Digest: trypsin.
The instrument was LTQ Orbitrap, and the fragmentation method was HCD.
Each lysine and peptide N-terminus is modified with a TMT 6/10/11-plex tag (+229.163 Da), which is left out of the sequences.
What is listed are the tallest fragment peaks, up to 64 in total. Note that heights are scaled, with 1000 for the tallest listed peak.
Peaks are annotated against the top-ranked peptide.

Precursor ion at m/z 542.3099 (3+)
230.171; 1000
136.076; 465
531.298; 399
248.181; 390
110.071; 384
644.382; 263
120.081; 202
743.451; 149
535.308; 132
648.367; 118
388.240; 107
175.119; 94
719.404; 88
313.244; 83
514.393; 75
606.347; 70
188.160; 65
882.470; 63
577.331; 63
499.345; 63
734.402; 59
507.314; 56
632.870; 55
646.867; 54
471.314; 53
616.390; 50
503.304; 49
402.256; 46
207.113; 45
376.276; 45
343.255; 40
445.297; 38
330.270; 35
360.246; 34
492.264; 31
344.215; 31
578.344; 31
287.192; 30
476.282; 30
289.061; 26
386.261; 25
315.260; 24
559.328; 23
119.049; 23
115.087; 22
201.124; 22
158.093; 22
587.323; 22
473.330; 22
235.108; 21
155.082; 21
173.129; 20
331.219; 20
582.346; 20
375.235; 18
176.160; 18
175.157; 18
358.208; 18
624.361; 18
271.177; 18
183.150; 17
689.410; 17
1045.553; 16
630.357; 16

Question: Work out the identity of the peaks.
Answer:
mz,ion
136.076,immonium Y
158.093,y1-NH3
175.119,y1
230.171,cleaved tag
271.177,y2-NH3
331.219,b1
358.208,y3-NH3
375.235,y3
402.256,b2
476.282,y4
503.304,a3
531.298,b3
577.331,y5
616.390,a4
630.357,y6-H2O
644.382,b4
648.367,y6
719.404,y7
743.451,b5
882.470,y8

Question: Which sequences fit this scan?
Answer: TAEIVYAATTSLR
Match confidence: 99%

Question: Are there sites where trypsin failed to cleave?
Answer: No site was missed.

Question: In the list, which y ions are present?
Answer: y1, y3, y4, y5, y6, y7 and y8.

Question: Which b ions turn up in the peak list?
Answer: b1, b2, b3, b4 and b5.

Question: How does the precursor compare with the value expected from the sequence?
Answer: Since the calculated m/z is 542.3084, the error works out to +2.7 ppm.